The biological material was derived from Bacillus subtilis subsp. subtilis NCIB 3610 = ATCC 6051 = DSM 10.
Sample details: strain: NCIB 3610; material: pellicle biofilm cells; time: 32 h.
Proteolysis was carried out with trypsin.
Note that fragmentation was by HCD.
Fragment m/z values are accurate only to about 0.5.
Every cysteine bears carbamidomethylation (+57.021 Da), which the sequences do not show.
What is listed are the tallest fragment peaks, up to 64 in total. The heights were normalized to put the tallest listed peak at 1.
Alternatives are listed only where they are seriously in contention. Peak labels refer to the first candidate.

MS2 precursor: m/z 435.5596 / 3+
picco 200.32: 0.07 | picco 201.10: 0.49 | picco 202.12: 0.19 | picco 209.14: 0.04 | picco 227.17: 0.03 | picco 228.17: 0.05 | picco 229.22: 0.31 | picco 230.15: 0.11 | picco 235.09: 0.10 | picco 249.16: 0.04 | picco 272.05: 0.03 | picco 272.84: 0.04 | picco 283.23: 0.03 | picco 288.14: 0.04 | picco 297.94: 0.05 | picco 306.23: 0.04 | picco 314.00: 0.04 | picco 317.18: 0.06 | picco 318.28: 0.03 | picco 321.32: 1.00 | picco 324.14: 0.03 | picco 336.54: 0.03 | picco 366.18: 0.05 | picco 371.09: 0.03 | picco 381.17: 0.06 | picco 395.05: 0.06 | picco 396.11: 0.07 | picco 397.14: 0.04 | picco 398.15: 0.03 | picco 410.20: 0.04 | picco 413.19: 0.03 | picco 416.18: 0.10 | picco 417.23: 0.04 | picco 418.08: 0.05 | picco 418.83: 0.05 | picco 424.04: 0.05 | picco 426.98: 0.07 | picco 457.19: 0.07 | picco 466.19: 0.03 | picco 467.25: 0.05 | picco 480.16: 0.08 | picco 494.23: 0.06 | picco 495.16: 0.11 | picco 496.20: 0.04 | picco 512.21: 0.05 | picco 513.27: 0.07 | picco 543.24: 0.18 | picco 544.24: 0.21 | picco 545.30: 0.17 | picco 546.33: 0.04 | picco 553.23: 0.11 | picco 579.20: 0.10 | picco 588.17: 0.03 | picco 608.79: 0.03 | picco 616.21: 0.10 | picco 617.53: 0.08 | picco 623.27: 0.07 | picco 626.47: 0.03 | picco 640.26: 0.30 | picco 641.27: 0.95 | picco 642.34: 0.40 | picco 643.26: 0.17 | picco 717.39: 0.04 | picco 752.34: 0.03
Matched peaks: 229.22: b_5++, 544.24: y_10-H2O++, 545.30: y_4, 553.23: y_10++, 416.18: y_3, 616.21: y_5, 480.16: y_8-H2O++, 457.19: b_5, 717.39: y_6, 546.33: y_4 13C, 288.14: y_2, 588.17: b_6
Sequences that fit: {"KAAGEMTAEQLR": "98%"}
Modifications: none
Theoretical neutral mass: 1303.6554 Da
Precursor mass error: +1.2 ppm
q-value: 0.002
Precursor neutral mass: 1303.657 Da